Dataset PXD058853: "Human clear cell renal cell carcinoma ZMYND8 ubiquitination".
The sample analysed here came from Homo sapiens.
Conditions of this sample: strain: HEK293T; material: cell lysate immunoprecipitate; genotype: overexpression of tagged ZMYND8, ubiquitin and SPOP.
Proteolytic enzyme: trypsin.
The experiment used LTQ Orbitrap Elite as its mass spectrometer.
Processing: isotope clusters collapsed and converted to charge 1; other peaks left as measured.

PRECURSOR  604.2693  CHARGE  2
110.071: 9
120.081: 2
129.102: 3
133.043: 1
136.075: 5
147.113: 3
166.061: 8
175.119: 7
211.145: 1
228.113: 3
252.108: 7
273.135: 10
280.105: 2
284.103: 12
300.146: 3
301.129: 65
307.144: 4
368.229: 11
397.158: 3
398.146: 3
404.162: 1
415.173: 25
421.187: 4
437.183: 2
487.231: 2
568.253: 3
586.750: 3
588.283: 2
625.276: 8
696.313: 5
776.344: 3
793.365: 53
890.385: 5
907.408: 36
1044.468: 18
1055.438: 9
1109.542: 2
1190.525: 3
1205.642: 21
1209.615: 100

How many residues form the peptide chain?
10 residues long.

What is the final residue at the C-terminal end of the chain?
Lysine, i.e. K.

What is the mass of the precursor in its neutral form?
1206.524 Da [(m/z − 1.00728) × 2].

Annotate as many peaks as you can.
147.11 (y1 +K) | 307.14 (y2 +C[Carbamidomethyl]) | 421.19 (y3 +N) | 568.25 (y4 +F) | 625.28 (y5 +G) | 696.31 (y6 +A) | 793.37 (y7 +P) | 907.41 (y8 +N) | 1044.47 (y9 +H) | 301.13 (b2 +YH) | 415.17 (b3 +N) | 129.10 (y1-H2O) | 404.16 (y3-NH3) | 776.34 (y7-NH3) | 890.39 (y8-NH3) | 397.16 (b3-H2O) | 398.15 (b3-NH3) | 273.14 (a2) | 252.11 (internal-HN) | 487.23 (internal-PAGFN) | 110.07 (Imm-H) | 120.08 (Imm-F) | 133.04 (Imm-C(cam)) | 136.08 (Imm-Y)

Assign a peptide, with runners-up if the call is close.
YHNPAGFNC[Carbamidomethyl]K
Probability: 99%

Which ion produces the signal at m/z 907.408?
For m/z 907.408, the assignment is y8: the last 8 residues (NPAGFNCK), charge 1+.

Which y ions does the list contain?
y1, y2, y3, y4, y5, y6, y7, y8 and y9.